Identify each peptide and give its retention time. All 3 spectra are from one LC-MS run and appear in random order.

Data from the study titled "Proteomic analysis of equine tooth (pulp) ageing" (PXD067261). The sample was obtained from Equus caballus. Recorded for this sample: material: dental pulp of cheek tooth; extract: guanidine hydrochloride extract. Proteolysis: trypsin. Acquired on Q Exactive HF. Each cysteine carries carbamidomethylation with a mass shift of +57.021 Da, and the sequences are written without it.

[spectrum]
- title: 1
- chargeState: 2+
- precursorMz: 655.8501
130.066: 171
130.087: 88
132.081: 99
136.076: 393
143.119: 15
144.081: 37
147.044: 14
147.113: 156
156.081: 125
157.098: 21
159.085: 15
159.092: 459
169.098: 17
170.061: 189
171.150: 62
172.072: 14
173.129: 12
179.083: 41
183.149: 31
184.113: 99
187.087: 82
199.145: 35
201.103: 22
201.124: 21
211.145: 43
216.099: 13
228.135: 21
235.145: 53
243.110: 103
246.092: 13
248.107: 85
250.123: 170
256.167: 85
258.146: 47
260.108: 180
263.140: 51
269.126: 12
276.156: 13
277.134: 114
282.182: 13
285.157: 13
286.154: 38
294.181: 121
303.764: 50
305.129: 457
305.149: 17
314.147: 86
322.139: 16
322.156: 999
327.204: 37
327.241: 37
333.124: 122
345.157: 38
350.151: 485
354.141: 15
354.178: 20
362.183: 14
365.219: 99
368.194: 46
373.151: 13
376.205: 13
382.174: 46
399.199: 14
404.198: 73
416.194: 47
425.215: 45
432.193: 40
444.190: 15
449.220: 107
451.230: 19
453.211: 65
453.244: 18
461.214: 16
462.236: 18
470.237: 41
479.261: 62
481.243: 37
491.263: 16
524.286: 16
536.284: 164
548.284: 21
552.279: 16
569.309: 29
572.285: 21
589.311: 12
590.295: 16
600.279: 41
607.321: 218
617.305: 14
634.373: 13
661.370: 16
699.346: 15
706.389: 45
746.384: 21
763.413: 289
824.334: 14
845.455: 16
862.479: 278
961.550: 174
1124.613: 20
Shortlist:
1. WYVVGVAGNAFK, 99%
Ion assignments:
130.087 y1-NH3
136.076 Imm-Y
147.113 y1
157.098 int. VG
159.092 Imm-W
171.150 int. VV-CO
172.072 int. GN
199.145 int. VV
228.135 int. GVA
235.145 int. YV-CO
243.110 int. AGN
256.167 int. VVG
263.140 int. YV
285.157 int. GVAG
294.181 y2
314.147 int. AGNA
322.156 a2
327.204 int. VGVA
350.151 b2
365.219 y3
449.220 b3
462.236 y4-NH3
479.261 y4
536.284 y5
548.284 b4
590.295 y6-NH3
607.321 y6
706.389 y7
746.384 y8-NH3
763.413 y8
845.455 y9-NH3
862.479 y9
961.550 y10
1124.613 y11
tR = 59.1 min

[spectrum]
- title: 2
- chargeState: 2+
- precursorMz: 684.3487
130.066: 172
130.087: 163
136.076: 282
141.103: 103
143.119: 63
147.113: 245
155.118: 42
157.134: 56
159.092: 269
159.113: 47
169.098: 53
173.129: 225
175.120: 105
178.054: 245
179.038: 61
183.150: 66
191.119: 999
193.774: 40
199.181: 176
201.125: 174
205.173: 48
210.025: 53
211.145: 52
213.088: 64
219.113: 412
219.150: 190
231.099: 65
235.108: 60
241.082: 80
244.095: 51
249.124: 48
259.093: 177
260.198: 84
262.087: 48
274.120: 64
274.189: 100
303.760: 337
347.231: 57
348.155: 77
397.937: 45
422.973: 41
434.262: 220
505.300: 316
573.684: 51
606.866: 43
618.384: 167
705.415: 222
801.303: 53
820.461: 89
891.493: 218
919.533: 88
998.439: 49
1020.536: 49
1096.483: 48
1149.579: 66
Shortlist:
1. AFEEWSIASSLK, 99%
Ion assignments:
130.087 y1-NH3
147.113 y1
159.092 Imm-W
173.129 int. SI-CO
191.119 a2
201.125 int. SI
219.113 b2
231.099 int. EE-CO
241.082 int. EE-H2O
259.093 int. EE
260.198 y2
274.120 int. WS
347.231 y3
348.155 b3
434.262 y4
505.300 y5
618.384 y6
705.415 y7
891.493 y8
1020.536 y9
1149.579 y10
tR = 59.1 min

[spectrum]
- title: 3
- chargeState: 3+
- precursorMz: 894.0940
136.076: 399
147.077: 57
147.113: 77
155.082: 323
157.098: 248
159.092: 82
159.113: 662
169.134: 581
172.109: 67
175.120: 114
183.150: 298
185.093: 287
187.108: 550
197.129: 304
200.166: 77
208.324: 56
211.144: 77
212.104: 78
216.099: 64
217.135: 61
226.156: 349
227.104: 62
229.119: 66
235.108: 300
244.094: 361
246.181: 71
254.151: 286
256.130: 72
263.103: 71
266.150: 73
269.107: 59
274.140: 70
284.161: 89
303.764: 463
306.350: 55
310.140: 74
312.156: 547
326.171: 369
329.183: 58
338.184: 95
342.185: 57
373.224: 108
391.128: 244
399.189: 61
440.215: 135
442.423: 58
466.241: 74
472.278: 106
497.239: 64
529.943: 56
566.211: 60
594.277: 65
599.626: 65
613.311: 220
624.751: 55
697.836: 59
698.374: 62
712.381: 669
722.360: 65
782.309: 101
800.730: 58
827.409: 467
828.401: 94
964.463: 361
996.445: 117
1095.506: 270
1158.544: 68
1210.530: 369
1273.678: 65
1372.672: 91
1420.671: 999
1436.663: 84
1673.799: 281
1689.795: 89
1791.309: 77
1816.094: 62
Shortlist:
1. SVSPVDQM[Oxidation]FPGVPLDMHDVFQYR, 99%
Ion assignments:
136.076 Imm-Y
155.082 int. PG
157.098 int. GV
159.113 a2
169.134 int. PV-CO
175.120 y1
183.150 int. PL-CO
185.093 int. SP
187.108 b2
197.129 int. PV
211.144 int. PL
216.099 int. DQ-CO
229.119 int. LD
244.094 int. DQ
254.151 int. PGV
256.130 b3-H2O
266.150 int. VSP-H2O
269.107 int. MH
274.140 b3
284.161 int. VSP
312.156 int. PVD
326.171 int. PLD
338.184 y2
391.128 int. DQM[Oxidation]
399.189 int. SPVD
440.215 int. PVDQ
466.241 y3
613.311 y4
712.381 y5
827.409 y6
828.401 y14-H2O++
964.463 y7
1095.506 y8
1210.530 y9
1420.671 y11
1673.799 y14
tR = 70.6 min